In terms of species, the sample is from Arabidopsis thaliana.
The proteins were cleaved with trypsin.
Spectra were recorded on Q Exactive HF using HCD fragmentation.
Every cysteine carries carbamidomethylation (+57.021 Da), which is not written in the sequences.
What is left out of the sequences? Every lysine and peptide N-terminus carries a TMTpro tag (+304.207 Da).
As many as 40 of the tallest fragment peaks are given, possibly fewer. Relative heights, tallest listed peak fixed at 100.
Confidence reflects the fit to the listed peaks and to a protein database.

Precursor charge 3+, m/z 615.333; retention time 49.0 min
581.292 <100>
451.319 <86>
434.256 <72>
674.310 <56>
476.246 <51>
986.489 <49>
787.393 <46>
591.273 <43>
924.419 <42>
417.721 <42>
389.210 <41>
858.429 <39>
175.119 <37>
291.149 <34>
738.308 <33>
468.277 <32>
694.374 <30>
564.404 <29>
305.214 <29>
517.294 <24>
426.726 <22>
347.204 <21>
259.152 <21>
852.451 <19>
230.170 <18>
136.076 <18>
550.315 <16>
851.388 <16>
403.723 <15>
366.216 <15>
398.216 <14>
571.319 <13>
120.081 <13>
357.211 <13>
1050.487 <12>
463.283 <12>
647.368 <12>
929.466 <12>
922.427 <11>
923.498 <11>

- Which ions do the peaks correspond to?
  451.319	y1
924.419	b7
694.374	b5
564.404	y2
305.214	whole tag
550.315	b3
463.283	b2

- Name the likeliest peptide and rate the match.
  {"SASSGDDLNEIK": "confident"}
Likely co-fragmented peptide: EM[Oxidation]LTGAALM[Oxidation]DEATR, charge 3, m/z 615.64; its peaks: y1 175.119, y3 347.204, y4 476.246, b2 581.292, y5 591.273, y6 738.308, y7 851.388, b5 852.451, y8 922.427, y10 1050.487